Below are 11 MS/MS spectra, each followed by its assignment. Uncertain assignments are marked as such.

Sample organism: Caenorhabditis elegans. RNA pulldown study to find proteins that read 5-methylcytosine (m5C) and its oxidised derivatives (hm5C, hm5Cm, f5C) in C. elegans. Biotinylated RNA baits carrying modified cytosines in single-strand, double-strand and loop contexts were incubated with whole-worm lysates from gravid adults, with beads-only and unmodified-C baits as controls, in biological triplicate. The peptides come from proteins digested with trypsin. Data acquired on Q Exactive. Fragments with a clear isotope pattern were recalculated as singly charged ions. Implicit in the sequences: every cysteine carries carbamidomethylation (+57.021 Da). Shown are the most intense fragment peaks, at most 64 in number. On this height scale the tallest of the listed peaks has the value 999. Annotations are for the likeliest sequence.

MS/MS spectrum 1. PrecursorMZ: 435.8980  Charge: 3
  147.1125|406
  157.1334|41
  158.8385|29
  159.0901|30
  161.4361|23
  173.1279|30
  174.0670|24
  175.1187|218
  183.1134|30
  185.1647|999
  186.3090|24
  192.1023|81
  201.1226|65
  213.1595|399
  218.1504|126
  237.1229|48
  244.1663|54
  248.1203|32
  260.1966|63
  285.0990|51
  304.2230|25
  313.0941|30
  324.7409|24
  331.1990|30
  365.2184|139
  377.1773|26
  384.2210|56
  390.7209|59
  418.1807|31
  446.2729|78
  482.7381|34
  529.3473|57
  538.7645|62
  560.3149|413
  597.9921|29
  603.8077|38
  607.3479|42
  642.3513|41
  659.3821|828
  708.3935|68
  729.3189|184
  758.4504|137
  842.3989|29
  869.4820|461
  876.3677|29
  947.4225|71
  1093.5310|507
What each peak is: 147.11 is y1, 218.15 is y2, 365.22 is y3, 183.11 is y3^2, 482.74 is y8^2, 1093.53 is y9, 603.81 is y10^2, 213.16 is b2, 201.12 is y2-NH3, 185.16 is a2
Suggested sequence: VIEVNRDN(deam)FAK (70%) / VIEVN(deam)RDNFAK (25%)
Too few site-determining ions to place the modification firmly.
Neutral mass: 1304.672 Da

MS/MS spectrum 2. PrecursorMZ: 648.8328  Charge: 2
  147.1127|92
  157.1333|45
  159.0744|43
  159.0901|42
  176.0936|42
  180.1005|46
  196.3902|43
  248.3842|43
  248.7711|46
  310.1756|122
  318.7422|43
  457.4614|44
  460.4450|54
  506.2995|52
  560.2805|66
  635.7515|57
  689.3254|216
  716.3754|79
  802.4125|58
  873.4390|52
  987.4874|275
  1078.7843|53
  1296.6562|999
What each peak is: 147.11 is y1, 310.18 is y2, 689.33 is b5, 802.41 is b6, 873.44 is b7, 987.49 is b8, 1296.66 is prec
Suggested sequence: (+26)-RYEVDIANYK (75%) / anything else (25%)
Neutral mass: 1295.651 Da

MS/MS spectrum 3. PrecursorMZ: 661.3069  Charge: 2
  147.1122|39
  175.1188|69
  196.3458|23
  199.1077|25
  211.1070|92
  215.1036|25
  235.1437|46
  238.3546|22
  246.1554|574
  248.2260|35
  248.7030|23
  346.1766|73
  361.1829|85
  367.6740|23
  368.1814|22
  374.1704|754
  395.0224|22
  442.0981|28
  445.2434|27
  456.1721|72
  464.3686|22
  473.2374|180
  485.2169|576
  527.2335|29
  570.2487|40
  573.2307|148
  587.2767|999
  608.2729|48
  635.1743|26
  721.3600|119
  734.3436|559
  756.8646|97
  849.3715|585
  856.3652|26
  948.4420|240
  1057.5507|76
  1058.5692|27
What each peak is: 175.12 is y1, 246.16 is y2, 361.18 is y3, 587.28 is y5, 734.34 is y6, 367.67 is y6^2, 849.37 is y7, 948.44 is y8, 211.11 is b2, 374.17 is b3, 473.24 is b4, 570.25 is b5-H2O, 346.18 is a3, 445.24 is a4, 215.10 is VD internal
Suggested sequence: LN(-nh3)YVDFPEDAR (70%) / anything else (30%)
Neutral mass: 1320.599 Da

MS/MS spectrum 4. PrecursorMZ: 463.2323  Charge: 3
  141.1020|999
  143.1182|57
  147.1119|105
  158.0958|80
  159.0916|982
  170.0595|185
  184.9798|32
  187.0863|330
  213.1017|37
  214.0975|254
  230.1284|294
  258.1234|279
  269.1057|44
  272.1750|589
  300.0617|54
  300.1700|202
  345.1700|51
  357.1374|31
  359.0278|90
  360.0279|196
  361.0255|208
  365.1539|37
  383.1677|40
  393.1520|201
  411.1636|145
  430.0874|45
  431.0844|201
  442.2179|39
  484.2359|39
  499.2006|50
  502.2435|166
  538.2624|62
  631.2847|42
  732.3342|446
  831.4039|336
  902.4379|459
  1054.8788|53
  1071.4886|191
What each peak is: 147.11 is y1, 502.24 is y4, 631.28 is y5, 732.33 is y6, 831.40 is y7, 902.44 is y8, 300.17 is b2, 484.24 is y4-H2O, 1071.49 is y9-NH3, 272.18 is a2, 230.13 is WA-CO internal, 258.12 is WA internal, 269.11 is HM internal, 159.09 is imm(W)
Suggested sequence: LWWAVTEHMSK (99%)
Formula: C65H94N16O16S | Neutral mass: 1386.675 Da | Residues the ladder does not order: L1-W2, H8-S10

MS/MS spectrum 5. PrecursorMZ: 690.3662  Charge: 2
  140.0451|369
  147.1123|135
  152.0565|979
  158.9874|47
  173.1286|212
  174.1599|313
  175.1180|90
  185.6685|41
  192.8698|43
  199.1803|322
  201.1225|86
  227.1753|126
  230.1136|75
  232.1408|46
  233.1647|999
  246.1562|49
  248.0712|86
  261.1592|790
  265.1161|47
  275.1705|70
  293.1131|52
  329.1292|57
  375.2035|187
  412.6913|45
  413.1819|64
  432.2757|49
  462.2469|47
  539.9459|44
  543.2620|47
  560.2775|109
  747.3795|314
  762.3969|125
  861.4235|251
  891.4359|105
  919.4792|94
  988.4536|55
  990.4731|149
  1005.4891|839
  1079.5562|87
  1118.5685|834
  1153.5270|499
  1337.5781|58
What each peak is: 147.11 is y1, 432.28 is y4, 762.40 is y7, 891.44 is y8, 1005.49 is y9, 1118.57 is y10, 261.16 is b2, 988.45 is y9-NH3, 233.16 is a2, 375.20 is FIN internal
Suggested sequence: IFINENTDTALK selected as M+1 (99%)
Formula: C61H99N15O21 | Neutral mass: 1378.718 Da (M+1 peak) | Residues the ladder does not order: I1-F2, N6-D8, T9-L11

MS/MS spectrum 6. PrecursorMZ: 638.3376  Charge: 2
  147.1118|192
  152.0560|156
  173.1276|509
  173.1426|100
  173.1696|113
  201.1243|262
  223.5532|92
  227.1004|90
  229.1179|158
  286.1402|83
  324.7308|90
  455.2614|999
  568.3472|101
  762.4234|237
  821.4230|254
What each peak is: 147.11 is y1, 455.26 is y4, 568.35 is y5, 762.42 is y7, 229.12 is b2, 286.14 is b3, 821.42 is b8, 201.12 is a2
Suggested sequence: (fo)-SIGDIGHLPPNK (60%) / S(fo)IGDIGHLPPNK (25%) / anything else (15%)
Too few site-determining ions to place the modification firmly.
Neutral mass: 1274.661 Da

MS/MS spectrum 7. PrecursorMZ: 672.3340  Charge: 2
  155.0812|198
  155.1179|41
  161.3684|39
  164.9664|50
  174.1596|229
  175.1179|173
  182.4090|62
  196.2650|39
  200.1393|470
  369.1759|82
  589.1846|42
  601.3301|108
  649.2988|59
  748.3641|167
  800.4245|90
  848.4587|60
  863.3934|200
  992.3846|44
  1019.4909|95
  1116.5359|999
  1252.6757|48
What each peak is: 175.12 is y1, 649.30 is y5, 748.36 is y6, 863.39 is y7, 1019.49 is y9, 1116.54 is y10, 200.14 is a2, 155.08 is PG internal, 369.18 is PGVD internal
Suggested sequence: NIPGVDVMN(deam)VER (90%)
Formula: C56H94N16O20S | Neutral mass: 1342.653 Da | Residues the ladder does not order: N1-I2, G4-V5, M8-E11

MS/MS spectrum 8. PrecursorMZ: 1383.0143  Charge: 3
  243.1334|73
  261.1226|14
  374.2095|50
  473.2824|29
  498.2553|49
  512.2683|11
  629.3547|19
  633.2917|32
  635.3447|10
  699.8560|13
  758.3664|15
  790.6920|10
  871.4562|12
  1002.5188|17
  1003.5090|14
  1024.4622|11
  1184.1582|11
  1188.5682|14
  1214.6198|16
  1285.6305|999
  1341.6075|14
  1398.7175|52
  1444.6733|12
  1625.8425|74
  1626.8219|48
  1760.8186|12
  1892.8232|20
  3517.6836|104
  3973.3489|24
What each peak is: 374.21 is y3, 473.28 is y4, 1002.52 is y9, 1188.57 is y11, 1285.63 is y12, 1398.72 is y13, 699.86 is y13^2, 1625.84 is y16, 243.13 is b2, 629.35 is b6, 3517.68 is b32, 512.27 is b5-H2O, 261.12 is PY internal
Suggested sequence: IEISSVPCEFVDHFDTSAPYIIGGLLPGEQNMGVVQAR selected as M+1 (90%)
Formula: C184H285N47O58S2 | Neutral mass: 4146.021 Da (M+1 peak) | Residues the ladder does not order: I1-E2, I3-V6, P7-I22, G23-L25, G28-E29, Q30-M32, G33-V34, Q36-R38

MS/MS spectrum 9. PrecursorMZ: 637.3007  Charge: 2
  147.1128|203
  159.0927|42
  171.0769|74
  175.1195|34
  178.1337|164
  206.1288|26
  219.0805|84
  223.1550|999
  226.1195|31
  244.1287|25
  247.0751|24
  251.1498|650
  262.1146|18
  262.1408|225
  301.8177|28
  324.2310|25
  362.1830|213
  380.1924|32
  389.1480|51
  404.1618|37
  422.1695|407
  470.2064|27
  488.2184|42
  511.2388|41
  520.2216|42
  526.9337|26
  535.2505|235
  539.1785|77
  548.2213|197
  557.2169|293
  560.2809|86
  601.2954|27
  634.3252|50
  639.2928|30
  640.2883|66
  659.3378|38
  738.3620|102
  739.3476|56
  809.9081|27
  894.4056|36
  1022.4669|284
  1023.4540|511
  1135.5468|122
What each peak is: 147.11 is y1, 262.14 is y2, 422.17 is y3, 535.25 is y4, 634.33 is y5, 894.41 is y7, 1023.45 is y8, 251.15 is b2, 380.19 is b3, 511.24 is b4, 640.29 is b5, 739.35 is b6, 244.13 is y2-H2O, 404.16 is y3-H2O, 362.18 is b3-H2O, 223.16 is a2, 389.15 is LCD internal, 488.22 is VLCD internal
Suggested sequence: HIEMQ(deam)VLCDK (90%) / HIEMQVLCDK selected as M+1 (5%)
A deamidated peptide is hard to tell from a heavier isotope of the unmodified one.
Formula: C53H88N14O18S2 | Neutral mass: 1272.587 Da | Residues the ladder does not order: H1-I2

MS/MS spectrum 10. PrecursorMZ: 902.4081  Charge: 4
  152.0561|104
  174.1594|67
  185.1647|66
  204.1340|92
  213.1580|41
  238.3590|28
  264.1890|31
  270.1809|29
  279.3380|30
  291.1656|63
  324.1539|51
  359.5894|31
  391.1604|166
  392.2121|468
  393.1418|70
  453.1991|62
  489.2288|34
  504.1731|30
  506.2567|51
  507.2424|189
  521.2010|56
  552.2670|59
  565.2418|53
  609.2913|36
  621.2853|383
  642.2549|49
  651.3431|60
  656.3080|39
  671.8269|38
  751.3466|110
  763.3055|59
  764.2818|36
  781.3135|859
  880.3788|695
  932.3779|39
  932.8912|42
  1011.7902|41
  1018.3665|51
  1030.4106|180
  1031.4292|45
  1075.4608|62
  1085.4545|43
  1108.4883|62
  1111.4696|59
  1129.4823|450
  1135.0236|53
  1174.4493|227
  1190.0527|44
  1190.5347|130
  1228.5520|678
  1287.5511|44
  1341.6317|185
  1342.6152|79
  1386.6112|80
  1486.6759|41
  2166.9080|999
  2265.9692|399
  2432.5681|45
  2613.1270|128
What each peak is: 204.13 is y2, 291.17 is y3, 392.21 is y4, 507.24 is y5, 621.29 is y6, 781.31 is y7, 391.16 is y7^2, 880.38 is y8, 1108.49 is y10, 932.38 is y16^2, 2166.91 is y19, 2265.97 is y20, 1190.05 is y21^2, 393.14 is b4, 521.20 is b5, 1030.41 is b10, 1129.48 is b11, 1228.55 is b12, 1341.63 is b13, 489.23 is y5-H2O, 763.31 is y7-H2O, 764.28 is y7-NH3, 1075.46 is y19-NH3^2, 504.17 is b5-NH3, 1111.47 is b11-H2O, 185.16 is VL-CO internal, 213.16 is VL internal, 270.18 is LVG internal, 324.15 is PPE internal, 453.20 is PPEE internal, 552.27 is PPEEV internal
Suggested sequence: GGYDQGPPEEVVLVGVFSHQCQDDIVCNN(deam)TSGK (75%) / GGYDQGPPEEVVLVGVFSHQCQDDIVCN(deam)NTSGK (20%)
Too few site-determining ions to place the modification firmly.
Neutral mass: 3605.603 Da

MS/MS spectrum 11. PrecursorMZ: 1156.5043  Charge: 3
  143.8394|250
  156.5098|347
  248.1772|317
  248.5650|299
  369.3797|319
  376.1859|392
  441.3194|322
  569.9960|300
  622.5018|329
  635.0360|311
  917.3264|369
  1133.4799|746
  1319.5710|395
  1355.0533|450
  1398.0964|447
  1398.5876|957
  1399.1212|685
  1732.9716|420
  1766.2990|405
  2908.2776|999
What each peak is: 376.19 is y3, 1133.48 is y21^2, 1398.10 is y26^2, 2908.28 is y27, 1398.59 is y26^2 M+1
Suggested sequence: AATGEEISAEELGGADLHCGESGVTDYYAHNDK selected as M+1 (60%) / anything else (40%)
Neutral mass: 3466.491 Da (M+1 peak)